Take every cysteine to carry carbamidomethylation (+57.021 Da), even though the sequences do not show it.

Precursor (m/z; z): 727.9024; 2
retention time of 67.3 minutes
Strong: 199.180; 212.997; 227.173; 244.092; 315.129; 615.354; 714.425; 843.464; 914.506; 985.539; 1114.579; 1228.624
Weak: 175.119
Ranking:
  LLNEAAEVGAGVGVR, confident, 99%
Modified residues: none | Calculated monoisotopic mass: 1453.7889 Da | Share of listed intensity explained: 95% | Bonds covered: 8 of 14 | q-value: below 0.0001 | Measured neutral mass: 1453.790 Da | Residues whose order the peaks leave open: G9-V14
Fragment matches:
ion	m/z
y1	175.119
a2	199.180
b2	227.173
int(NE)	244.092
int(NEA)	315.129
y7	615.354
y8	714.425
y9	843.464
y10	914.506
y11	985.539
y12	1114.579
y13	1228.624

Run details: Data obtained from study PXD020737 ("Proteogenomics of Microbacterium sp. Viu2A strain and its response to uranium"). The origin of the sample is Microbacterium sp. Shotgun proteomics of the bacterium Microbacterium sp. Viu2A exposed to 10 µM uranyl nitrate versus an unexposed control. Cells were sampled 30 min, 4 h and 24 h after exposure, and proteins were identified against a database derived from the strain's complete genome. The sample: strain: Viu2A. Enzymatic digestion was performed using trypsin. Which instrument? Q Exactive HF.